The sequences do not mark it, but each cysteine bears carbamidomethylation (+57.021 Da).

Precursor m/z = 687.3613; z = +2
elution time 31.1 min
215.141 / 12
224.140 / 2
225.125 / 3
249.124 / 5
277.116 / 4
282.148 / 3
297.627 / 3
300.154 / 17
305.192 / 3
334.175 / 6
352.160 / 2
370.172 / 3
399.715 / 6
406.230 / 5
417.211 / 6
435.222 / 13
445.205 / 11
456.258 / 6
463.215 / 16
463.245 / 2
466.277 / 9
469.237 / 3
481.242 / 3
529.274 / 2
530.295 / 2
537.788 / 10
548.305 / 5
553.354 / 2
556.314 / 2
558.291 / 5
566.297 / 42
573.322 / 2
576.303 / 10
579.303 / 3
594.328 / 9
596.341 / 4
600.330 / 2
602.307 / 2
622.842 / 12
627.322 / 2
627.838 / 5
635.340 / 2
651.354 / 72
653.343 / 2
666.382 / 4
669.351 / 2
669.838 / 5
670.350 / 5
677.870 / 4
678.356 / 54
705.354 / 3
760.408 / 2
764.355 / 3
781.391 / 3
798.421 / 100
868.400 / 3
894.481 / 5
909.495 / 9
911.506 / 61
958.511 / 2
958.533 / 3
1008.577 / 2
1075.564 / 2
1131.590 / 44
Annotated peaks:
466.277: y3 +YKR
594.328: y4 +Q
651.354: y5 +G
798.421: y6 +F
399.715: y6(2+)
911.506: y7 +L
456.258: y7(2+)
537.788: y8(2+) +Y
1131.590: y9 +G
566.297: y9(2+)
622.842: y10(2+) +I
300.154: b3 +EIG
463.215: b4 +Y
576.303: b5 +L
781.391: y6-NH3
894.481: y7-NH3
529.274: y8-NH3(2+)
225.125: b2-H2O
282.148: b3-H2O
445.205: b4-H2O
558.291: b5-H2O
705.354: b6-H2O
215.141: a2
435.222: a4
548.305: a5
678.356: prec-H2O(2+)
334.175: IGY internal
481.242: GYLF internal
Potential peptides: {"EIGYLFGQYKR": 0.99}
Modified residues: none
Elemental formula: C65H96N16O17
Calculated mass: 1372.7139 Da
Precursor mass error: -4.3 ppm
Backbone bonds with an ion: 8 of 10
Order taken from the database: Y9-R11

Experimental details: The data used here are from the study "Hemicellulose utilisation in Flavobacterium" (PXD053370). The material is from Flavobacterium sp. F52. The protease here was trypsin. The mass spectrometer was Orbitrap Fusion.